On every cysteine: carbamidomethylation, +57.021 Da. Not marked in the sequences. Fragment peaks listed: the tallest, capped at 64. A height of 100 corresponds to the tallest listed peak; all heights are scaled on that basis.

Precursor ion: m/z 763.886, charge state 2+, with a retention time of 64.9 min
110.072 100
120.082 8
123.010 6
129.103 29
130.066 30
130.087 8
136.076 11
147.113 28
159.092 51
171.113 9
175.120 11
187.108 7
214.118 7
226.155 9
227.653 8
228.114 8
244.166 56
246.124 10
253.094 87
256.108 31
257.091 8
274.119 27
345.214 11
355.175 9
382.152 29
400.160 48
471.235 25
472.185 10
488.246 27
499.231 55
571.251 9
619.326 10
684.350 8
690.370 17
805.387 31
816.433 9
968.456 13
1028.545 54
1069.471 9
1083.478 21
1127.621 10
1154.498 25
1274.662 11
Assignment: HDFVPDCVVLTPK, probability 99%
Modified residues: only the fixed ones; Bonds covered: 7 of 12; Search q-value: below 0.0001; Protein: UPF0260 protein Pden_3663 (Pden_3663, A1B886); Observed mass: 1525.757 Da; Residues the ladder does not order: H1-D2, P5-V9
Peak labels: 110.072 -> H immonium, 120.082 -> F immonium, 129.103 -> y1-H2O, 130.087 -> y1-NH3, 147.113 -> y1, 226.155 -> y2-H2O, 244.166 -> y2, 253.094 -> b2, 345.214 -> y3, 382.152 -> b3-H2O, 400.160 -> b3, 471.235 -> a4, 472.185 -> internal VPDC, 499.231 -> b4, 1028.545 -> y9, 1069.471 -> b9, 1127.621 -> y10
Apparently also in the isolation window: WSVADYDACAAGIK, charge 2, m/z 763.85; its peaks: 274.119 -> b2, 619.326 -> y6, 805.387 -> y8, 968.456 -> y9, 1083.478 -> y10

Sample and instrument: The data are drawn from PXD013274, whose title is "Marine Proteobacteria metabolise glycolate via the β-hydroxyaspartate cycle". The material is from Paracoccus denitrificans PD1222. Sample details: strain: PD1222; material: cells; time: mid-exponential phase; extract: SDS lysate, tryptic peptides (SP3). Peptides were produced with trypsin as the protease. The data come from Q Exactive.